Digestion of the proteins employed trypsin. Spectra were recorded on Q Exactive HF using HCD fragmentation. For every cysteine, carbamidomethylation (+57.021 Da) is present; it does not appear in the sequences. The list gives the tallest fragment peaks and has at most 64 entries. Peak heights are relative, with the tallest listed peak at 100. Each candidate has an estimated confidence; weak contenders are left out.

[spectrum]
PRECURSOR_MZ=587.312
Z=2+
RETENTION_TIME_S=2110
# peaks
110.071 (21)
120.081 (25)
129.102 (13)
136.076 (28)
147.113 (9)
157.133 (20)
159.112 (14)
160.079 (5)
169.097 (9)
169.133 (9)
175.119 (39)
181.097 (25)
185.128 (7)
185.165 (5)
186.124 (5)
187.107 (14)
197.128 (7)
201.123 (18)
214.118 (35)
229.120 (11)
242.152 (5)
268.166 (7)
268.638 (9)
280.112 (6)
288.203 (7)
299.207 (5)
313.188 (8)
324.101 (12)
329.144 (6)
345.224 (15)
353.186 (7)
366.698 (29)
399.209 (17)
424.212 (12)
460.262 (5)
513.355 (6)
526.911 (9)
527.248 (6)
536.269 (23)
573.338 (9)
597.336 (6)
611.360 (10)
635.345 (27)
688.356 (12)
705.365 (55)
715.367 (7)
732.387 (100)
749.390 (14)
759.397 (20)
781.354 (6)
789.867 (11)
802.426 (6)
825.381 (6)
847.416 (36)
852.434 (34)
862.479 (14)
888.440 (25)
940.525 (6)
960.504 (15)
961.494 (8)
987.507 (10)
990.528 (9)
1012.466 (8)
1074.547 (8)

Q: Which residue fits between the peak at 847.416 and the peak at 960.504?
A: A residue mass of 113.084, that of leucine or isoleucine (L/I), matches the observed gap of 113.088.

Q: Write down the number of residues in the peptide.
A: It has 11 residues.

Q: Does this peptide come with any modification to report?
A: No.

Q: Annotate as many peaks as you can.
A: 110.071 immonium H, 175.119 y1, 186.124 a3, 214.118 b3, 366.698 y6^2+, 399.209 y3, 424.212 y7^2+, 536.269 y4, 635.345 y5, 715.367 y6-17, 732.387 y6, 847.416 y7, 960.504 y8

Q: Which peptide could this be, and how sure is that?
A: GGVIDPVHSHR 0.99

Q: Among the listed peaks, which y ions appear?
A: y1, y3, y4, y5, y6, y7 and y8.

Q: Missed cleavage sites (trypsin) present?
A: Count: 0.

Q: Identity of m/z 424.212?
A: For m/z 424.212, the assignment is y7^2+: the last 7 residues (DPVHSHR), charge 2+.